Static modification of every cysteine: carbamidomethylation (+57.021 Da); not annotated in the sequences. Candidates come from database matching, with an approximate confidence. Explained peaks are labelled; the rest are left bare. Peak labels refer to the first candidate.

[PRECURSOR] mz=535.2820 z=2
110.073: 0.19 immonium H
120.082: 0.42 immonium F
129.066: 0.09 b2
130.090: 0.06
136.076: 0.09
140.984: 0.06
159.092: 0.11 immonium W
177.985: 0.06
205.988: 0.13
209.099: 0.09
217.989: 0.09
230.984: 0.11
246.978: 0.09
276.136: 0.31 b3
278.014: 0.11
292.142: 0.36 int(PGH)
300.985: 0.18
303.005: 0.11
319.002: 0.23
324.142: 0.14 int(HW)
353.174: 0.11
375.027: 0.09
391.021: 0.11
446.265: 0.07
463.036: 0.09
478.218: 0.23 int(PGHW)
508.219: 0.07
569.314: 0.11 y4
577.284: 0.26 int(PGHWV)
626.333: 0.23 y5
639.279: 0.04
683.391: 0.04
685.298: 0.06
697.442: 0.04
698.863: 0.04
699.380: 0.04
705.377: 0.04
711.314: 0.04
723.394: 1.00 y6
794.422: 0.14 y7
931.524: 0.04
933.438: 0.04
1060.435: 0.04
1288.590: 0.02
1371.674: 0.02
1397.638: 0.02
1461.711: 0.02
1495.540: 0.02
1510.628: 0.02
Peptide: AGFAPGHWVK [confident]
Molecular formula: C52H72N14O11 | Theoretical neutral mass: 1068.5505 Da | Mass error: -1.0 ppm | Explained intensity: 58% | Bonds covered: 5 of 9 | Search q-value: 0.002

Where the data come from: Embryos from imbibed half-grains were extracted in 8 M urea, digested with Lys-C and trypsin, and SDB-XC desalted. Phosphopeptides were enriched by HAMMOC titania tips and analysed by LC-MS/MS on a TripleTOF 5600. Recorded for this sample: organism: Hordeum vulgare; strain: Golden Promise; material: embryo; extract: phosphopeptide enrichment (HAMMOC, titania). Enzyme used for proteolysis: trypsin. The mass spectrometer was TripleTOF 5600.